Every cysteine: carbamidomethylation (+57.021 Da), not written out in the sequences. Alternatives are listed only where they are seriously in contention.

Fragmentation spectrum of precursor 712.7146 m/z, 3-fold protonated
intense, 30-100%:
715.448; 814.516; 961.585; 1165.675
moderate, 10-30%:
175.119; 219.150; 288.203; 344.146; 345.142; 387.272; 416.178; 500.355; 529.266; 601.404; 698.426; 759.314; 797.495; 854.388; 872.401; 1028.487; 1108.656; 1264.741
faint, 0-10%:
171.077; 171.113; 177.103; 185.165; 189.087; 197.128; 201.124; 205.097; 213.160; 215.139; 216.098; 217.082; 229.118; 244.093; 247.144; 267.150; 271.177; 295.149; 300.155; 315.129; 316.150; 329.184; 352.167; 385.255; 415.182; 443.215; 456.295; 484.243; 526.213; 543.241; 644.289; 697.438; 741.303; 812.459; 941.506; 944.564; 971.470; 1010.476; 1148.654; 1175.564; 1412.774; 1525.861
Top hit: TDQALDDLVGFFVNTLVLR
Reliability: high
Mods: none
Molecular formula: C97H154N24O30
Monoisotopic mass: 2135.1263 Da
Error: -2.0 ppm
Intensity explained: 92%
Bond coverage: 17 of 18
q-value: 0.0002
Source protein: Tyrocidine synthase 3 (tycC3, A0ABY3YY77)
Species: Streptomyces rimosus
Measured neutral mass: 2135.122 Da
Fragment ions: {"y1": 175.119, "y2": 288.203, "y3": 387.272, "y4": 500.355, "y5": 601.404, "y6": 715.448, "y7": 814.516, "y8": 961.585, "y9": 1108.656, "y10": 1165.675, "y11": 1264.741, "b2": 217.082, "b3": 345.142, "b4": 416.178, "b5": 529.266, "b6": 644.289, "b7": 759.314, "b8": 872.401, "b9": 971.470, "b10": 1028.487, "b11": 1175.564, "y2-NH3": 271.177, "y6-H2O": 697.438, "y6-NH3": 698.426, "y7-NH3": 797.495, "y8-NH3": 944.564, "y10-NH3": 1148.654, "b7-H2O": 741.303, "b8-H2O": 854.388, "b10-H2O": 1010.476, "a2": 189.087, "int GF-CO": 177.103, "int LV-CO": 185.165, "int TL-H2O": 197.128, "int LD-CO": 201.124, "int GF": 205.097, "int LV": 213.160, "int TL": 215.139, "int NT": 216.098, "int FV-CO": 219.150, "int LD": 229.118, "int DQ": 244.093, "int FV": 247.144, "int ALD": 300.155, "int DQA": 315.129, "int NTL": 329.184, "int LDD": 344.146, "int GFF": 352.167, "int ALDD": 415.182, "int DDLV": 443.215}

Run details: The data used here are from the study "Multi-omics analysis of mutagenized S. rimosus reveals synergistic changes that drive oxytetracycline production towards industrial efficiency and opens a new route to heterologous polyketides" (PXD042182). Taxonomy: Streptomyces rimosus subsp. rimosus. The proteins had been digested by trypsin. Data acquired on Q Exactive HF. Charge deconvolution was applied to those fragments whose charge was readable.